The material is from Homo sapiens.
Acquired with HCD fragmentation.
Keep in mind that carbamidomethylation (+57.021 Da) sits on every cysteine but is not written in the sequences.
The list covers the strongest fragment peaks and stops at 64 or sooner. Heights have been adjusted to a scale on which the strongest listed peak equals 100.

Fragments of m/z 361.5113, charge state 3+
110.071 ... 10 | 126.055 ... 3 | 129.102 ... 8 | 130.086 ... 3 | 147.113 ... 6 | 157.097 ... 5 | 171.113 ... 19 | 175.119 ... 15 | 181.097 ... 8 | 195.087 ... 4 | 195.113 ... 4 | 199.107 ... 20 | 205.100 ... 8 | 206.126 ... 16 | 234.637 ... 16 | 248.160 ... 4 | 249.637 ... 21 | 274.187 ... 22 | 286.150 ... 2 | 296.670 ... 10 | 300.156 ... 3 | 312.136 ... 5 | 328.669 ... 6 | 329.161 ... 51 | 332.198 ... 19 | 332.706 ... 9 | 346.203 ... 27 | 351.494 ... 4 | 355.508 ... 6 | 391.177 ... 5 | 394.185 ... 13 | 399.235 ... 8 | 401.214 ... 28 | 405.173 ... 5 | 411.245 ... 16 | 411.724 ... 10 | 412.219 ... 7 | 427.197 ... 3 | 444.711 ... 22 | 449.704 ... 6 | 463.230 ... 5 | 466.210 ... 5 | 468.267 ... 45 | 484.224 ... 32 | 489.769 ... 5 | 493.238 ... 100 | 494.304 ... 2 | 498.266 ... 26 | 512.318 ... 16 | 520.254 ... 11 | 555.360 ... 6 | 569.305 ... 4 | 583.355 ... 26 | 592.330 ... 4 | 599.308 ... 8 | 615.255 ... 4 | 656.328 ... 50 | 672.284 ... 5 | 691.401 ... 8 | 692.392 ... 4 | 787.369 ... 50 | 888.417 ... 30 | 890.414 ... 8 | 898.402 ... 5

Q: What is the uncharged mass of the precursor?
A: The m/z less the proton mass (1.00728), all multiplied by 3, is 1081.512 Da.

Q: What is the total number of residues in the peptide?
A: 10 residues.

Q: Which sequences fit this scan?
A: {"PPTMGMGHVR": 0.99}

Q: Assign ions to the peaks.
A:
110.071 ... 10 Imm-H | 126.055 ... 3 ? | 129.102 ... 8 ? | 130.086 ... 3 ? | 147.113 ... 6 ? | 157.097 ... 5 ? | 171.113 ... 19 internal PT-CO | 175.119 ... 15 y1 | 181.097 ... 8 internal PT-H2O | 195.087 ... 4 internal GH | 195.113 ... 4 b2 | 199.107 ... 20 internal PT | 205.100 ... 8 ? | 206.126 ... 16 y3²⁺ | 234.637 ... 16 y4²⁺ | 248.160 ... 4 ? | 249.637 ... 21 ? | 274.187 ... 22 y2 | 286.150 ... 2 ? | 296.670 ... 10 ? | 300.156 ... 3 y5²⁺ | 312.136 ... 5 ? | 328.669 ... 6 y6²⁺ | 329.161 ... 51 y9³⁺ | 332.198 ... 19 ? | 332.706 ... 9 ? | 346.203 ... 27 ? | 351.494 ... 4 ? | 355.508 ... 6 p-H2O³⁺ | 391.177 ... 5 ? | 394.185 ... 13 y7²⁺ | 399.235 ... 8 ? | 401.214 ... 28 ? | 405.173 ... 5 b8²⁺ | 411.245 ... 16 y3 | 411.724 ... 10 ? | 412.219 ... 7 ? | 427.197 ... 3 b4 | 444.711 ... 22 y8²⁺ | 449.704 ... 6 ? | 463.230 ... 5 ? | 466.210 ... 5 b5-H2O | 468.267 ... 45 y4 | 484.224 ... 32 b5 | 489.769 ... 5 ? | 493.238 ... 100 y9²⁺ | 494.304 ... 2 ? | 498.266 ... 26 ? | 512.318 ... 16 ? | 520.254 ... 11 ? | 555.360 ... 6 ? | 569.305 ... 4 ? | 583.355 ... 26 ? | 592.330 ... 4 ? | 599.308 ... 8 y5 | 615.255 ... 4 b6 | 656.328 ... 50 y6 | 672.284 ... 5 b7 | 691.401 ... 8 ? | 692.392 ... 4 ? | 787.369 ... 50 y7 | 888.417 ... 30 y8 | 890.414 ... 8 ? | 898.402 ... 5 ?